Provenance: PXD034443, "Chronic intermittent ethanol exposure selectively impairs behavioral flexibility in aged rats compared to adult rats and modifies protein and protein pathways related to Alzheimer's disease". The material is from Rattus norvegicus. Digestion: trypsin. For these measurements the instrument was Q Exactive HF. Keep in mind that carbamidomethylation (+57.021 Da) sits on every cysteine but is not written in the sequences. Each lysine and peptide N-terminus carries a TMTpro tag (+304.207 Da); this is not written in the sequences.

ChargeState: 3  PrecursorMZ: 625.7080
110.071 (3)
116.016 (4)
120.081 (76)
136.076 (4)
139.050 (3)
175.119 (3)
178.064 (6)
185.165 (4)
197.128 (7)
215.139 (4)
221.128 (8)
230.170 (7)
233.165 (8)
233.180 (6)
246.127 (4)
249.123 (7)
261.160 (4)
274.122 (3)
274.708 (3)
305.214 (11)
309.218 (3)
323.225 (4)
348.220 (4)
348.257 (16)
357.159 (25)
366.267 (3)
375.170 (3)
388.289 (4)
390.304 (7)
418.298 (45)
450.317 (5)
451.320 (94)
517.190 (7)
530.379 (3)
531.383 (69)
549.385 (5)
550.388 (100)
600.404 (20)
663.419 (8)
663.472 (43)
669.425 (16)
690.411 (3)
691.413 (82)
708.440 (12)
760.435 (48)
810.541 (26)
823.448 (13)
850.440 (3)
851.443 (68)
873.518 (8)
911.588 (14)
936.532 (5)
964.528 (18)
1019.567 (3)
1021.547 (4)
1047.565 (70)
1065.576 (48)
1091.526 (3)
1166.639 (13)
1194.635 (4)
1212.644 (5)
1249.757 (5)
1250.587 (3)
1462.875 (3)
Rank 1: ILCCLTFLVK 99%
Mods: only the fixed ones; Calculated mass: 1874.1019 Da; Matched intensity: 78%; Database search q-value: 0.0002; Order not shown by the fragments: none
Peaks accounted for: 451.320 -> y1 +K; 550.388 -> y2 +V; 663.472 -> y3 +L; 810.541 -> y4 +F; 911.588 -> y5 +T; 418.298 -> b1 +I; 531.383 -> b2 +L; 691.413 -> b3 +C; 851.443 -> b4 +C; 964.528 -> b5 +L; 1065.576 -> b6 +T; 1212.644 -> b7 +F; 1047.565 -> b6-18; 1194.635 -> b7-18; 390.304 -> a1; 663.419 -> a3; 823.448 -> a4; 936.532 -> a5; 197.128 -> internal LT-18; 215.139 -> internal LT; 221.128 -> internal TF-28; 233.165 -> internal FL-28; 246.127 -> internal LC-28; 249.123 -> internal TF; 261.160 -> internal FL; 274.122 -> internal LC; 357.159 -> internal CLT-18; 375.170 -> internal CLT; 120.081 -> immonium F; 305.214 -> cleaved tag